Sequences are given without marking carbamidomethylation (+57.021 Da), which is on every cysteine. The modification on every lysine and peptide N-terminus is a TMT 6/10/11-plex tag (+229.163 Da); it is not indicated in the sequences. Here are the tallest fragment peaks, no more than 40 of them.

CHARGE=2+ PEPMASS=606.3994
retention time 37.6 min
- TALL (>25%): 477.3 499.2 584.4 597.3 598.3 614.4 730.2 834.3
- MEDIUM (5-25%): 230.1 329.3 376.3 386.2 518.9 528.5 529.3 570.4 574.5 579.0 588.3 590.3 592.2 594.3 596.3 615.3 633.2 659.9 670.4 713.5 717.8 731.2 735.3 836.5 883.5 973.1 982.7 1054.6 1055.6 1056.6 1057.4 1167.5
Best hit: VGLVHTK (prob. 99%)
Modifications: only the fixed ones; Elemental formula: C50[13C]8H100N12[15N]2O13; Monoisotopic mass: 1210.7803 Da; Matched intensity: 37%; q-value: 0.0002; Taxon: Homo sapiens; Neutral mass: 1210.784 Da; Residues the ladder does not order: none
Peak assignments: precursor-H2O++ 597.3; y(3) 614.4; b(3) 499.2; y(2) 477.3; y(4) 713.5; y(6) 883.5; y(1) 376.3; b(5) 735.3; b(6) 836.5; b(2) 386.2; a(4) 570.4; b(1) 329.3; y(3) isotope 615.3; y(3)-H2O 596.3

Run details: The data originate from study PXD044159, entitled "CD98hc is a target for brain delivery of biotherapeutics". The sample analysed here came from Homo sapiens. Proteins were digested with trypsin. Instrument = Orbitrap Fusion; fragmentation = CID. The fragment scans are low resolution (about ±0.5 m/z).